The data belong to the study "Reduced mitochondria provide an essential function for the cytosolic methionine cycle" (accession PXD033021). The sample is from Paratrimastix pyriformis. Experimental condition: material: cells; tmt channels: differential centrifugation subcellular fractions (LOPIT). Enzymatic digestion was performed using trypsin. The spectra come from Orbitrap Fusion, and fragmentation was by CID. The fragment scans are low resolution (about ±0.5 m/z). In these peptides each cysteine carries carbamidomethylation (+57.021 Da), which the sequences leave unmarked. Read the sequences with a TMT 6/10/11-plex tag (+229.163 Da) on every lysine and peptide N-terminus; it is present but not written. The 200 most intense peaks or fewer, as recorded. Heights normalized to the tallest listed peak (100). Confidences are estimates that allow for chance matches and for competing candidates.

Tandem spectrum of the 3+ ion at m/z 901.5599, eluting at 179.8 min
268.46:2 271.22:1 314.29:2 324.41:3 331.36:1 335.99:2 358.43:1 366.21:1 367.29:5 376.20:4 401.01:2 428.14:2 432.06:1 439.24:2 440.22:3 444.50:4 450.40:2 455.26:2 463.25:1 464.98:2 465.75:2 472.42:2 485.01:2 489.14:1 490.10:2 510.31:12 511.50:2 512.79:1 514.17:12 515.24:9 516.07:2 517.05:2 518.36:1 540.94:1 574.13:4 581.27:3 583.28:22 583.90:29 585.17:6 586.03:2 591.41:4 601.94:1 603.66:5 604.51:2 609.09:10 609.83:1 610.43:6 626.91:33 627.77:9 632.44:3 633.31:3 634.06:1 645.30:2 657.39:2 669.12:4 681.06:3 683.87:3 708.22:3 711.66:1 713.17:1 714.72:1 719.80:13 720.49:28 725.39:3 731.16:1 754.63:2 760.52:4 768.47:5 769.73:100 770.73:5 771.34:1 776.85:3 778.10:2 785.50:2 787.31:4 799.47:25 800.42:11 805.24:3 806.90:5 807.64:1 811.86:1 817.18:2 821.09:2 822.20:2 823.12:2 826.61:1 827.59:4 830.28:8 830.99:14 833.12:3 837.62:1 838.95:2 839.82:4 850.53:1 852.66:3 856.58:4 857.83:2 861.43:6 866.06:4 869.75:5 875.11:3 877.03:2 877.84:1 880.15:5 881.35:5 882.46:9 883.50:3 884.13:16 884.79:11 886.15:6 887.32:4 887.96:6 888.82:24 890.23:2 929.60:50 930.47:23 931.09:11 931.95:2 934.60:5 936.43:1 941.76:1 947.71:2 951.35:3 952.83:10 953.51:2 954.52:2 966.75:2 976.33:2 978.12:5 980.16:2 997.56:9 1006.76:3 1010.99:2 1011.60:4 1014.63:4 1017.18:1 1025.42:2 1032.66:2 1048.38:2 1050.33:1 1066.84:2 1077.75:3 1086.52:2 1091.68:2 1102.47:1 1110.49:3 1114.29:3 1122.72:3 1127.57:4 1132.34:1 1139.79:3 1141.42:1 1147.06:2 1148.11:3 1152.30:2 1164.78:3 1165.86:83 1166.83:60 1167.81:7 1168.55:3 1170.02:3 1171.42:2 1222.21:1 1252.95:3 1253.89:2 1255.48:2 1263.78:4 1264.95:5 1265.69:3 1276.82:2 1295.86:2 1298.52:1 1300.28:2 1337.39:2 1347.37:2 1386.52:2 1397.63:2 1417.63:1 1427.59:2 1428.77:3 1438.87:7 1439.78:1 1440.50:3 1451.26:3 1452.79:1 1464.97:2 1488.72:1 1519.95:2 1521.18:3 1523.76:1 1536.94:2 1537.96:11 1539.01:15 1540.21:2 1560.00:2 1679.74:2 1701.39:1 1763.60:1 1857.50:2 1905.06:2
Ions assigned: y1 (376.20); y5 (799.47); y7 (997.56); y9 (1165.86); y9++ (583.28); y10 (1264.95); b7 (929.60); b8++ (514.17); b9 (1139.79); b10 (1252.95); b10++ (626.91); b12 (1438.87); b12++ (719.80); b13 (1537.96); b13++ (769.73); b17++ (952.83); y5 M+1 (800.42); b7 M+1 (930.47); y9 M+1 (1166.83); b10 M+1 (1253.89); b12 M+1 (1439.78)
Assignment: TLAPAFVPLLN[Deamidated]AVPAVVPVNLK - 95%
Calculated mass: 2701.6552 Da
Intensity explained: 44%
Backbone bonds with an ion: 9 of 21
Protein: Narbonolide/10-deoxymethynolide synthase PikA1 (PAPYR_8948, A0ABQ8U9J5)
Position in protein: 8302-8323
Organism: Paratrimastix pyriformis
Precursor neutral mass: 2701.658 Da
Order taken from the database: T1-V7, N11-A12, P14-A15, P18-L21